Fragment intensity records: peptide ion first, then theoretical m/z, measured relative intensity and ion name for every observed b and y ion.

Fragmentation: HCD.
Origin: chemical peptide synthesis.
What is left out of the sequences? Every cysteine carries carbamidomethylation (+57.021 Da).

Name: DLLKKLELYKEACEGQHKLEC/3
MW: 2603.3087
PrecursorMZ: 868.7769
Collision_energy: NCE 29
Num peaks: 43
179.048 77 y1
229.118 100 b2
308.091 22 y2
342.202 39 b3
421.175 25 y3
436.208 3 y7^2
470.297 3 b4
549.270 38 y4
580.745 4 y9^2
598.392 24 b5
616.263 11 y10^2
622.884 30 b10^2
680.785 9 y11^2
686.329 33 y5
687.406 32 b11^2
711.476 24 b6
722.924 31 b12^2
744.832 24 y12^2
802.939 12 b13^2
814.388 4 y6
826.364 20 y13^2
867.461 22 b14^2
871.409 31 y7
882.906 19 y14^2
947.427 23 y15^2
953.603 13 b8
960.001 10 b16^2
1000.452 13 y8
1003.969 56 y16^2
1028.530 19 b17^2
1068.017 77 y17^2
1092.578 32 b18^2
1116.666 21 b9
1132.064 31 y18^2
1149.120 14 b19^2
1160.482 19 y9
1188.606 7 y19^2
1213.641 11 b20^2
1231.519 28 y10
1360.562 18 y11
1373.804 4 b11
1444.841 3 b12
1488.657 6 y12

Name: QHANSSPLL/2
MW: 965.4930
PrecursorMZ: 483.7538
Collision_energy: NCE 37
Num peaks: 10
132.102 95 y1
226.106 11 b4^2
245.186 22 y2
266.125 49 b2
337.162 37 b3
342.239 29 y3
451.205 28 b4
538.237 22 b5
625.269 100 b6
835.406 7 b8

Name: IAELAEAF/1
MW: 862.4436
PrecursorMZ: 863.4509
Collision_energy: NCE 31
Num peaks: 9
166.086 6 y1
185.128 32 b2
237.123 8 y2
314.171 100 b3
366.166 3 y3
427.255 16 b4
498.292 13 b5
627.335 9 b6
698.372 3 b7

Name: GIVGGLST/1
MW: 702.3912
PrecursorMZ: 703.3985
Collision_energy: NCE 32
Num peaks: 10
171.113 55 b2
207.098 72 y2
270.181 24 b3
320.182 9 y3
327.203 57 b4
384.224 100 b5
434.225 10 y5
497.308 40 b6
533.293 33 y6
584.340 15 b7

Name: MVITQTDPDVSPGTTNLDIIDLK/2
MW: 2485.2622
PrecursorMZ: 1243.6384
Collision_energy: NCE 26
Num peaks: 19
231.116 32 b2
260.197 18 y2
344.200 27 b3
375.224 18 y3
445.248 23 b4
488.308 23 y4
573.307 18 b5
674.354 14 b6
716.419 14 y6
789.381 55 b7
849.451 27 y16^2
1100.529 23 b10
1187.561 18 b11
1299.715 100 y12
1386.747 73 y13
1485.816 14 y14
1697.896 95 y16
1812.923 14 y17
1913.970 27 y18

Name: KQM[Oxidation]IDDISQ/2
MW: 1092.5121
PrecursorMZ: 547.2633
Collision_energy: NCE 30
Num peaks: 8
147.076 68 y1
234.108 100 y2
404.196 7 b3
517.280 11 b4
632.307 9 b5
747.334 38 b6
860.418 34 b7
947.450 25 b8

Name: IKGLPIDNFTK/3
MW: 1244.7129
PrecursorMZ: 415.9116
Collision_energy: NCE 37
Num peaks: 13
147.113 57 y1
242.186 13 b2
248.160 100 y2
255.176 7 b5^2
299.208 47 b3
395.229 37 y3
412.292 40 b4
417.721 1 y7^2
509.272 34 y4
509.345 24 b5
624.299 76 y5
737.383 16 y6
834.436 6 y7

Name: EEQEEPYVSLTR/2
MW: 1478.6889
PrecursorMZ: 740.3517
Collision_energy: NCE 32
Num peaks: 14
175.119 5 y1
259.092 9 b2
276.167 6 y2
387.151 8 b3
389.251 3 y3
418.237 5 y7^2
476.283 16 y4
516.194 3 b4
575.351 9 y5
738.414 6 y6
835.467 100 y7
964.510 21 y8
1093.552 20 y9
1221.611 7 y10